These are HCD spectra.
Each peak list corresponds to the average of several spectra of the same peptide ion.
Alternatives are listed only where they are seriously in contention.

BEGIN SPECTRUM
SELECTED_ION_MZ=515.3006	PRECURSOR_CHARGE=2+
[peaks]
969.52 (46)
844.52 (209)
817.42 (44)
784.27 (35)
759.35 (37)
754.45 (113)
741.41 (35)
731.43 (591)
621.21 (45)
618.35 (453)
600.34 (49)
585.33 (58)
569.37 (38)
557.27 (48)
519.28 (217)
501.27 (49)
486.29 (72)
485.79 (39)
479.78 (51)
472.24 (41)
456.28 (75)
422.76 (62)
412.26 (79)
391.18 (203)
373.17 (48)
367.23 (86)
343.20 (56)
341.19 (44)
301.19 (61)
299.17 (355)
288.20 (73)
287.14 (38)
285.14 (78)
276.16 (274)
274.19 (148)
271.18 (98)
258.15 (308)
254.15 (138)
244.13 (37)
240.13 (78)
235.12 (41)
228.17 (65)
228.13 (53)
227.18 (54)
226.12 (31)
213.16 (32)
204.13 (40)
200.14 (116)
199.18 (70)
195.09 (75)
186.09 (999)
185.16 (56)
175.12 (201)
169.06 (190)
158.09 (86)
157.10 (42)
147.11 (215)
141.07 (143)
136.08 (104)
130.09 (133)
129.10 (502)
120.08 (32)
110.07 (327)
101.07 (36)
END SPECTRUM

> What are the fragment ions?
ion	m/z
b2	186.09
y6	731.43
y1-H2O	129.10
y5	618.35
b3	299.17
y2-H2O	258.15
y2	276.16
y4	519.28
y1	147.11
y7	844.52
y3	391.18
b2-NH3	169.06
y1-NH3	130.09
internal NI-CO	200.14
b7	754.45
a3	271.18
a2	158.09
b4	412.26
internal IVKD	456.28
internal II-CO	199.18
internal VK	228.17
y7++	422.76
internal VKD	343.20
internal IV-CO	185.16
internal II	227.18
internal NI	228.13
y8++	479.78
y5-H2O	600.34
y4-H2O	501.27
y3-H2O	373.17
internal VKDE	472.24
internal KD	244.13
internal IV	213.16

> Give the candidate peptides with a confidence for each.
  ANIIVKDEK (0.99)

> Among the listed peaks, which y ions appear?
y1, y2, y3, y4, y5, y6, y7 and y8.

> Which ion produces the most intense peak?
mz=186.09; ion=b2; description=the first 2 residues (AN), charge 1+